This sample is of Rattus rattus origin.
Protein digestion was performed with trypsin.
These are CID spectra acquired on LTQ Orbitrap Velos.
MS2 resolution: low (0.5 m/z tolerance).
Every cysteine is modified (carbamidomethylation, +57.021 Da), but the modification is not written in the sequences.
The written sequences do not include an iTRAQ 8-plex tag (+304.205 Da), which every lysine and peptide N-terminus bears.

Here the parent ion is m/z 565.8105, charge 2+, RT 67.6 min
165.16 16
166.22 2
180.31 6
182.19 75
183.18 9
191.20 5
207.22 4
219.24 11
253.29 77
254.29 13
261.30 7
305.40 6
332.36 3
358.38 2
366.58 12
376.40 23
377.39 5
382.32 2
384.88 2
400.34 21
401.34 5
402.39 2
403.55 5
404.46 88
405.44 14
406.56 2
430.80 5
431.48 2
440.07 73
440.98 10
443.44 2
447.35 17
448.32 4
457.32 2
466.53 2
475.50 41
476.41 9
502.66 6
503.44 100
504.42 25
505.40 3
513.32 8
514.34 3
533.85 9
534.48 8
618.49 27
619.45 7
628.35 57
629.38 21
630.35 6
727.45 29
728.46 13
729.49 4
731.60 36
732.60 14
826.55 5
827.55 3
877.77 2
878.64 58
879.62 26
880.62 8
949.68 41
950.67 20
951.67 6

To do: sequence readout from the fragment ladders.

Precursor: m/z 565.8105; charge: 2+; neutral mass: 1129.606 Da.

We read the y series from the C-terminus, starting from water plus a proton (19.018):
y1 182.19: +163.17 = Y
y2 253.29: +71.10 = A
y3 400.34: +147.05 = a gap consistent with F, or M(+15.99)
y4 513.32: +112.98 = L/I
y5 628.35: +115.03 = D
y6 727.45: +99.10 = V
Spacing between the final y ion and MH+: 403.16 = V with the terminal +304.21

b-ion ladder, read starting at the N-terminus, from a single proton (1.007):
b1 404.46: +403.45 = V with the terminal +304.21
b2 503.44: +98.98 = V
b3 618.49: +115.05 = D
b4 731.60: +113.11 = L/I
b5 878.64: +147.04 = a gap consistent with F, or M(+15.99)
b6 949.68: +71.04 = A
Delta (MH+ - H2O - last b): 162.92 = Y

Result: VVDL[gap 147.04]AY, incomplete where a mass is shown. Read L as L or I.

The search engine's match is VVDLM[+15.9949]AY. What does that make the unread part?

The gap of 147.04 is M[+15.9949], calculated 147.035.
Calculated mass 1129.600 Da; observed 1129.606 Da.

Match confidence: very likely
Fragment matches: 165.16 -> y(1)-NH3; 182.19 -> y(1); 253.29 -> y(2); 376.40 -> a(1); 382.32 -> y(3)-H2O; 400.34 -> y(3); 401.34 -> y(3) isotope; 404.46 -> b(1); 405.44 -> b(1) isotope; 475.50 -> a(2); 503.44 -> b(2); 504.42 -> b(2) isotope; 513.32 -> y(4); 514.34 -> y(4) isotope; 618.49 -> b(3); 619.45 -> b(3) isotope; 628.35 -> y(5); 629.38 -> y(5) isotope; 727.45 -> y(6); 728.46 -> y(6) isotope; 731.60 -> b(4); 732.60 -> b(4) isotope; 878.64 -> b(5); 879.62 -> b(5) isotope; 949.68 -> b(6); 950.67 -> b(6) isotope